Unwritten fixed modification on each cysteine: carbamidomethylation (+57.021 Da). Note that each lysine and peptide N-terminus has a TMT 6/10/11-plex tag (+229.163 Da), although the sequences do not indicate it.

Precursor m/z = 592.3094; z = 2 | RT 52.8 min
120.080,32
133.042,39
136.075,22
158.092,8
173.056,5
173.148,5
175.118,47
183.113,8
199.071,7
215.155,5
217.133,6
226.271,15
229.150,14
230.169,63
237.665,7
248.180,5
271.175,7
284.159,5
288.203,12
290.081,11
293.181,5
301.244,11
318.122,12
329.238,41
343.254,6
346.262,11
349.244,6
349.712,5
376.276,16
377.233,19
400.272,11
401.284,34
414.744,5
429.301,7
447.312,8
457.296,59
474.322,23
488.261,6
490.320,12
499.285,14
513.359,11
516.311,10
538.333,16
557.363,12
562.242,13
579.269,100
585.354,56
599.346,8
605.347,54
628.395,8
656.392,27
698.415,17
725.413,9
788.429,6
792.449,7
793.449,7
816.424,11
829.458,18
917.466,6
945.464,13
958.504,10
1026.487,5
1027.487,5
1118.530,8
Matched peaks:
175.118 y1 +R
579.269 y4 +PFC
377.233 b1 +F
490.320 b2 +I
605.347 b3 +D
158.092 y1-NH3
318.122 y2-NH3
562.242 y4-NH3
349.244 a1
120.080 F immonium
133.042 C(cam) immonium
230.169 whole tag
Suggested sequence: FIDPFCR
Confidence in the match: very likely
Mods: only the fixed ones
Chemical formula: C52[13C]4H83N12[15N]O13S
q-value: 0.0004
From protein: Ribosomal RNA processing protein 1 homolog A (RRP1, P56182)
Protein's organism: Homo sapiens
Precursor neutral mass: 1182.604 Da

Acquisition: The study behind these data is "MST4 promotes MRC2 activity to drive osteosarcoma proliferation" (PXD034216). organism=Homo sapiens. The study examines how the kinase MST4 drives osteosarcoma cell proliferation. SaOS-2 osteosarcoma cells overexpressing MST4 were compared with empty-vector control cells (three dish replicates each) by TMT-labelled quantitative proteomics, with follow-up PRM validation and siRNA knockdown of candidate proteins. The sample: strain: SaOS-2; material: osteosarcoma cells; tmt mix: MST4 overexpression and empty vector control, three replicates each. The digestion used trypsin. Fragmentation: HCD; instrument: Orbitrap Fusion.